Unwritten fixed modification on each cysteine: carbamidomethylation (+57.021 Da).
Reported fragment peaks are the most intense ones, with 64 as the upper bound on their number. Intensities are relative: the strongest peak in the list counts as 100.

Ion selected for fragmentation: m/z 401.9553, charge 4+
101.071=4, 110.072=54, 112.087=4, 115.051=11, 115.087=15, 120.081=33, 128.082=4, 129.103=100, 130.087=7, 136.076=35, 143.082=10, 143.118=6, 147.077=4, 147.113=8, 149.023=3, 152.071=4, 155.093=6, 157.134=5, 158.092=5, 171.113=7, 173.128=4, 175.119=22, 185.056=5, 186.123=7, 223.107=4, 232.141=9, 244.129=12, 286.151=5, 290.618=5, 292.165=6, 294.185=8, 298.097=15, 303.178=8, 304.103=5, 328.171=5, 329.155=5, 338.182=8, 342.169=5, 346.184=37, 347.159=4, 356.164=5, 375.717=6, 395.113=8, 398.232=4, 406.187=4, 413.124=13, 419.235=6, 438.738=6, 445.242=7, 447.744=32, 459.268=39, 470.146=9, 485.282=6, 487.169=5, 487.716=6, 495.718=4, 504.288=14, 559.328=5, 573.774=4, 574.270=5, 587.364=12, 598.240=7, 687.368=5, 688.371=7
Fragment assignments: y1 at 175.119, y2 at 232.141, y3 at 346.184, y4 at 459.268, y5 at 587.364, y5^2 at 294.185, y6^2 at 375.717, y7^2 at 419.235, y8^2 at 447.744, y9^2 at 504.288, y11^3 at 398.232, b2 at 298.097, b3 at 413.124, b4 at 470.146, b5 at 598.240, b6^2 at 356.164, b10^2 at 573.774, y1-NH3 at 158.092, y3-H2O at 328.171, y3-NH3 at 329.155, y8-H2O^2 at 438.738, y10-H2O^2 at 559.328, b3-H2O at 395.113, b5-H2O^2 at 290.618, b6-H2O^2 at 347.159, int(LG-CO) at 143.118, int(LG) at 171.113, int(GK) at 186.123, int(YK) at 292.165, Imm-H at 110.072, Imm-R-NH3 at 112.087, Imm-Y at 136.076
First choice: HCN(deam)GKLGSYKINGR (prob. 99%)
Theoretical neutral mass: 1603.7889 Da
Explained intensity: 56%
Protein's organism: Homo sapiens
Observed mass: 1603.792 Da
Residues whose order the peaks leave open: H1-C2

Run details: The sample originates from Homo sapiens. Sample conditions: strain: HEK293T; medium: DMEM with 10% fetal calf serum and 2 mM glutamine; method: Q Exactive, HCD, label-free. Protein cleavage by trypsin. Precursors were fragmented using HCD.